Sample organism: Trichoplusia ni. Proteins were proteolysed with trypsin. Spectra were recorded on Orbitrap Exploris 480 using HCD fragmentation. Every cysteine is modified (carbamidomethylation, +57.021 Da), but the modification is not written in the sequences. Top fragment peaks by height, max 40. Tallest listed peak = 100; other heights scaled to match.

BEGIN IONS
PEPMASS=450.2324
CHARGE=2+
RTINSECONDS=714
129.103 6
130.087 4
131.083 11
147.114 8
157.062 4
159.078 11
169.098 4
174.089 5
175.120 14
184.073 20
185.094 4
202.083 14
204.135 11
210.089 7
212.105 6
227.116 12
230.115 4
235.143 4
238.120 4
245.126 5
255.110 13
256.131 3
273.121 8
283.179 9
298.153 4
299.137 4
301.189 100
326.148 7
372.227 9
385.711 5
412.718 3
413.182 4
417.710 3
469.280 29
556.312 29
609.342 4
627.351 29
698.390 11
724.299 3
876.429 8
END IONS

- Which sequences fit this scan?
  #1 GGSAASPAPGK (confidence 99%)

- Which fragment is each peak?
  y3 301.19, y5 469.28, y7 627.35, y6 556.31, b3-H2O 184.07, b3 202.08, b4-H2O 255.11, y2 204.14, int. SA 159.08, int. SA-CO 131.08, y8 698.39, y4 372.23, y3-H2O 283.18, y1 147.11, b4 273.12, b5-H2O 326.15, y1-H2O 129.10, int. SAA-H2O 212.11, a4 245.13, a3 174.09, int. SP 185.09, y7-H2O 609.34, y1-NH3 130.09, b6-H2O 413.18, int. PA 169.10, int. SAA 230.12, y5++ 235.14, int. ASP-H2O 238.12, y10-H2O++ 412.72, int. ASP 256.13

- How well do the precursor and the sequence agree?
  Calculated m/z: 450.2327; error: -0.7 ppm.